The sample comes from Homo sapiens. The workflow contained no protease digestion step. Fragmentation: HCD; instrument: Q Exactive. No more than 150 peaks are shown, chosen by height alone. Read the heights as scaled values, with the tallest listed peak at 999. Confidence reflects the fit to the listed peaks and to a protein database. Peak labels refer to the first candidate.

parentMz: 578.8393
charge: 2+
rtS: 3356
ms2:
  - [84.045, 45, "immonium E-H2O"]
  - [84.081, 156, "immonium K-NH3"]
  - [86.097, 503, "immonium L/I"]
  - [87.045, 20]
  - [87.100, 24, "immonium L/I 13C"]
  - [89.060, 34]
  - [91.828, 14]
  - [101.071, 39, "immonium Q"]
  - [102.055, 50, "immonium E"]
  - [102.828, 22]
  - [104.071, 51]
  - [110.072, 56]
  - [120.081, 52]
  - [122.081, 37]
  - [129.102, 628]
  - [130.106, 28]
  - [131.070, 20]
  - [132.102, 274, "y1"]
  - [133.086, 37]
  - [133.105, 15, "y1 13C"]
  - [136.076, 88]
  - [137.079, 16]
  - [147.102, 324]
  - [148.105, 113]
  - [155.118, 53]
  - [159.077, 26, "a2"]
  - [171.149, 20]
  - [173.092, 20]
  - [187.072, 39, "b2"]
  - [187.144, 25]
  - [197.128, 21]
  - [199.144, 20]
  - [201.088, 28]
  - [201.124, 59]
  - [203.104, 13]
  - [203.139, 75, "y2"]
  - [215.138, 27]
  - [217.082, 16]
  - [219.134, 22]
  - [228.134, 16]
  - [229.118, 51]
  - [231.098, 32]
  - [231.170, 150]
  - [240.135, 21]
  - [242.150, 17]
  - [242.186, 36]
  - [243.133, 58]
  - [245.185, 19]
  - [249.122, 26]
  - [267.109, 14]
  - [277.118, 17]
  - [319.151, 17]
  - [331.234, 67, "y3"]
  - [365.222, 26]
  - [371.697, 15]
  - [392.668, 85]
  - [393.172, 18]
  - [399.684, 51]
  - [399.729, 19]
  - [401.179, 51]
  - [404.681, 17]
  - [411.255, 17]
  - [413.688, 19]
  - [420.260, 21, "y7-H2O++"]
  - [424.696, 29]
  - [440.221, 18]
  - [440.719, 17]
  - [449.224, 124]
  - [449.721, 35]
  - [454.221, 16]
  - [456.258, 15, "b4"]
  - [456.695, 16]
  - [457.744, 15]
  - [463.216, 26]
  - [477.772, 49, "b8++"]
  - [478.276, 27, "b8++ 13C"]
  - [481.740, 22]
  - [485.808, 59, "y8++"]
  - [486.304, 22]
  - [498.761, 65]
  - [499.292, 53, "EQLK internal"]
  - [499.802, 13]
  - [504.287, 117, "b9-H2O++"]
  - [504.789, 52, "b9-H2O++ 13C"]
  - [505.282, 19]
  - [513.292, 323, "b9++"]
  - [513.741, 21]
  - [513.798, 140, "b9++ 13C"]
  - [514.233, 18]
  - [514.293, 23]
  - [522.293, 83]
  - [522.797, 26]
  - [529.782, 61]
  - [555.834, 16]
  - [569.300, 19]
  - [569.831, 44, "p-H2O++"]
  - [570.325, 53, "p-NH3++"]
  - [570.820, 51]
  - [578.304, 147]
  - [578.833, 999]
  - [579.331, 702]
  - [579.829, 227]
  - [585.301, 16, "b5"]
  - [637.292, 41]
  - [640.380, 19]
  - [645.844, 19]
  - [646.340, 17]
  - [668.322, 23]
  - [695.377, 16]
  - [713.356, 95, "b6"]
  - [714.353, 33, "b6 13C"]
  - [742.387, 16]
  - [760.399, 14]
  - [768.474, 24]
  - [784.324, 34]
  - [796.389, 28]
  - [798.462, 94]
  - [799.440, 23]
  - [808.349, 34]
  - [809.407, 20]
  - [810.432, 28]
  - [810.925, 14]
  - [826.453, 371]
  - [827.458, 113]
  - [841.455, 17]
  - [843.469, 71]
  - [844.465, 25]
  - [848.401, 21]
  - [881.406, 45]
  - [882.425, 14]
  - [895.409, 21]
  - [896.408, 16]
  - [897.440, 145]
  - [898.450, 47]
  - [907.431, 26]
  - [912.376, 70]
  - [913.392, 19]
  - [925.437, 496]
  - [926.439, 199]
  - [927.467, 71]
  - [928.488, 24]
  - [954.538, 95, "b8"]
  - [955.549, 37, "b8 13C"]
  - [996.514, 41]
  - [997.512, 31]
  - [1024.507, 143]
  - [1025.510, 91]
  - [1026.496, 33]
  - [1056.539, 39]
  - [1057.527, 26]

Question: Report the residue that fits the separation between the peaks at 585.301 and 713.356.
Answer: Observed 128.055, residue mass 128.059, matched to glutamine (Q).

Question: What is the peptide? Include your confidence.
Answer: GELREQLKAL (98%)

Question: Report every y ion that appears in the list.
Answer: y1, y2, y3 and y8.

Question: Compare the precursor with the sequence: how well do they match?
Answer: Since the calculated m/z is 578.8379, the error works out to +2.5 ppm.